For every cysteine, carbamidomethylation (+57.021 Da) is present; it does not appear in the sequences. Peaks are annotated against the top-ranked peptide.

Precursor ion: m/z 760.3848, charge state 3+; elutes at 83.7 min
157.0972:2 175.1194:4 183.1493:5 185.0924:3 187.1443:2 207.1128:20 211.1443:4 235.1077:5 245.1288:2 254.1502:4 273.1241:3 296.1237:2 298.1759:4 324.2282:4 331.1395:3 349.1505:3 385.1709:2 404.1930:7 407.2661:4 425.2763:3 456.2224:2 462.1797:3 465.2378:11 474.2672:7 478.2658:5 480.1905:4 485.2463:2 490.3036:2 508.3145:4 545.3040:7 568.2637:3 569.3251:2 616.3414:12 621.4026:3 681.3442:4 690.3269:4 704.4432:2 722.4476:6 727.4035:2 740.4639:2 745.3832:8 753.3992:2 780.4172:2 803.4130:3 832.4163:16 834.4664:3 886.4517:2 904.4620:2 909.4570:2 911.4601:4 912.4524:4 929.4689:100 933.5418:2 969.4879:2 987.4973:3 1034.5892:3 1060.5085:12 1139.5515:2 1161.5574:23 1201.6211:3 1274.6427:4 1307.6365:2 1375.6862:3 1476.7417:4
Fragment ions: y1 = 175.1194 | y4 = 474.2672 | y5 = 545.3040 | y6 = 616.3414 | y7 = 745.3832 | y8 = 832.4163 | y9 = 929.4689 | y9²⁺ = 465.2378 | y10 = 1060.5085 | y11 = 1161.5574 | y12 = 1274.6427 | y13 = 1375.6862 | y14 = 1476.7417 | b2 = 235.1077 | b4 = 349.1505 | b5 = 480.1905 | b7 = 690.3269 | b8 = 803.4130 | b9 = 904.4620 | y9-H2O = 911.4601 | b4-H2O = 331.1395 | b5-H2O = 462.1797 | b9-H2O = 886.4517 | b10-H2O = 987.4973 | b12-H2O = 1201.6211 | a2 = 207.1128 | internal PS-CO = 157.0972 | internal PI-CO = 183.1493 | internal PS = 185.0924 | internal PI = 211.1443 | internal PIL = 324.2282 | internal PSEA = 385.1709 | internal PILT = 425.2763
Proposed sequence: SFGGMPILTTITMPSEAAGIER
Posterior probability: 0.99
Other candidates: none in contention
Mods: none; Elemental formula: C99H163N25O32S2; Monoisotopic mass: 2278.1337 Da; Error: -0.5 ppm; Matched intensity: 76%; Organism: Segatella baroniae; Order not fixed by the main ion series: S1-F2, P6-I7, G19-E21

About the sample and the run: Organism(s): Segatella baroniae B14. Experimental condition: strain: B14; material: cells; medium: M2-B. Digestion was done with trypsin. Fragmentation: HCD; instrument: Q Exactive HF.